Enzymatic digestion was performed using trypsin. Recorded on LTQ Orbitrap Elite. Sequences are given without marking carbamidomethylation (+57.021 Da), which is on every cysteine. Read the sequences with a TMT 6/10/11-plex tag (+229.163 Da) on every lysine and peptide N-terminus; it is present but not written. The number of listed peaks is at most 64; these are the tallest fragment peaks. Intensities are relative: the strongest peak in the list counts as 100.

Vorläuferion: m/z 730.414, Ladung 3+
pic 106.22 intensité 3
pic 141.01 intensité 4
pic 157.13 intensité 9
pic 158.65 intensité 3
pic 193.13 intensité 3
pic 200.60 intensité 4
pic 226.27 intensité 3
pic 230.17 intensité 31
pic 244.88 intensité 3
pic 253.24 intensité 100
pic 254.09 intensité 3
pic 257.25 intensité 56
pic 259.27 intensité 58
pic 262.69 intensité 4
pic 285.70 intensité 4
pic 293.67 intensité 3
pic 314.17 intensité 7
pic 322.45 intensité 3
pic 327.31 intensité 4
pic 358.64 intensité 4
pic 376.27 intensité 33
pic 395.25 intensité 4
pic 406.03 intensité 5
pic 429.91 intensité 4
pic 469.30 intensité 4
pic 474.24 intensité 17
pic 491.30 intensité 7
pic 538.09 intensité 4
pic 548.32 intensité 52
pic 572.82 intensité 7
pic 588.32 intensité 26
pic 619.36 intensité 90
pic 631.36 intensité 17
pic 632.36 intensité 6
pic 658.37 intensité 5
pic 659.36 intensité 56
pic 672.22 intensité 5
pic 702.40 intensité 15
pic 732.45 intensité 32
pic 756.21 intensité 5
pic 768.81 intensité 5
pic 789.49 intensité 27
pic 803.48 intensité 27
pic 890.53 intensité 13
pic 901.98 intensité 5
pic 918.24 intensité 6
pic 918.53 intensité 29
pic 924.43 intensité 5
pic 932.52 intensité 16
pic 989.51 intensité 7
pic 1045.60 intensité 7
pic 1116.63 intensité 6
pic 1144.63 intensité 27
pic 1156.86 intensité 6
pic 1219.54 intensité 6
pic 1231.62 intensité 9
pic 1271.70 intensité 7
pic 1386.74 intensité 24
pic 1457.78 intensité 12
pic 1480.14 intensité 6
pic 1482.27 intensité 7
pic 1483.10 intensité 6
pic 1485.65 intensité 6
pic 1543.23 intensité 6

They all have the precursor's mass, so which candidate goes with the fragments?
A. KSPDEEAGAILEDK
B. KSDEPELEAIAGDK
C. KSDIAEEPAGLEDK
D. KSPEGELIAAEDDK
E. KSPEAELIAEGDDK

Final answer: B, KSDEPELEAIAGDK. Matching b and y ions: 5 for A, 16 for B, 4 for C, 2 for D and 2 for E.

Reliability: 99%
Ion assignments: y4 at 619.36; y3 at 548.32; y1 at 376.27; y5 at 732.45; whole tag at 230.17; b4 at 918.53; b6 at 1144.63; y6 at 803.48; b3 at 789.49; b8 at 1386.74; y7 at 932.52; a4 at 890.53; b9 at 1457.78; b6^2+ at 572.82; y8 at 1045.60; y2 at 491.30; internal LEA at 314.17; y10 at 1271.70; a6 at 1116.63; b3^2+ at 395.25